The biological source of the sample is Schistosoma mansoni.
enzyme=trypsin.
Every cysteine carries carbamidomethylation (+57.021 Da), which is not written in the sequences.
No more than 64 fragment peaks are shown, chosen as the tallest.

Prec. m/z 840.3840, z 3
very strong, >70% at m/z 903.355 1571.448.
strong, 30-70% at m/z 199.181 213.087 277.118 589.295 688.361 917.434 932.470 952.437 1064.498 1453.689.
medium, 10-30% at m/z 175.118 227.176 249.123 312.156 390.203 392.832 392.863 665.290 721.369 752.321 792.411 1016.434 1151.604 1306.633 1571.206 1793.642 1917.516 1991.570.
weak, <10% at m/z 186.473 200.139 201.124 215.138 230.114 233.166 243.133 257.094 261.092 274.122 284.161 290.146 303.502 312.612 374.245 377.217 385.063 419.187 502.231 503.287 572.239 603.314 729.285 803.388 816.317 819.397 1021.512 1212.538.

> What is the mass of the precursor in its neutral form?
2518.130 Da. Working: subtract the proton mass 1.00728 from the m/z, then multiply by 3.

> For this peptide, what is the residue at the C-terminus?
Arginine, symbol R.

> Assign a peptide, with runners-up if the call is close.
1) FEVNISELPDVMEISSYM(ox)EDR, high

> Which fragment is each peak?
175.12 y1 | 249.12 a2 | 277.12 b2 | 290.15 y2 | 312.16 int PDV | 419.19 y3 | 572.24 int PDVME | 603.31 b5 | 665.29 y5-CH4SO | 729.29 y5 | 752.32 y6-CH4SO | 816.32 y6 | 903.36 y7 | 932.47 b8 | 952.44 y8-CH4SO | 1016.43 y8
Another precursor seems to contribute: IIFELFNDVPDTTR (2+, m/z 840.43): 227.18 b2 | 374.25 b3 | 377.22 y3 | 503.29 b4 | 589.30 y5 | 688.36 y6 | 803.39 y7 | 917.43 y8 | 1064.50 y9 | 1306.63 y11 | 1453.69 y12